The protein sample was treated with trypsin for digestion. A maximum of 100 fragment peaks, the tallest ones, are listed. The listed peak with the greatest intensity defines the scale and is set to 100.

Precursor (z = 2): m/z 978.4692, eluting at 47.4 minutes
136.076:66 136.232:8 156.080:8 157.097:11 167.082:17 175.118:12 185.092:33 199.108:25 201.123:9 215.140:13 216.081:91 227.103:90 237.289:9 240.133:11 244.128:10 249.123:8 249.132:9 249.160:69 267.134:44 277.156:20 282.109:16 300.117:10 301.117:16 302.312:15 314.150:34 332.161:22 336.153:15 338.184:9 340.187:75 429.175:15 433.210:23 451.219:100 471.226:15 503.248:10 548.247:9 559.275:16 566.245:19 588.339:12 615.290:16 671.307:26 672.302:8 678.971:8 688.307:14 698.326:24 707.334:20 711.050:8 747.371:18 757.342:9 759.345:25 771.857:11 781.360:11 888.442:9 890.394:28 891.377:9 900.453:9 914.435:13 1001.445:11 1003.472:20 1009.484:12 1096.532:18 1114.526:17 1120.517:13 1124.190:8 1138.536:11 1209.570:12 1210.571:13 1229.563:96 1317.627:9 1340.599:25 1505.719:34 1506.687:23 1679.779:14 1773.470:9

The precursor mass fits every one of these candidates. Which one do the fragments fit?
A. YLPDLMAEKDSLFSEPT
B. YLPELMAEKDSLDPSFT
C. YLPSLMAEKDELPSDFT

Pick B, YLPELMAEKDSLDPSFT.

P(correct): 0.99
Identified fragments:
ion	m/z
y2	267.134
y4	451.219
y5	566.245
y9	1009.484
y10	1138.536
y11	1209.570
y12	1340.599
y15	1679.779
b2	277.156
b4	503.248
b6	747.371
b13	1505.719
y2-H2O	249.123
y3-H2O	336.153
y4-H2O	433.210
y10-H2O	1120.517
a2	249.160
internal-DPS-H2O	282.109
internal-DPS	300.117
internal-PSF-H2O	314.150
internal-PSF	332.161
internal-LPE	340.187
internal-PELM	471.226
internal-PELMAE	671.307
imm. Y	136.076
y11 13C	1210.571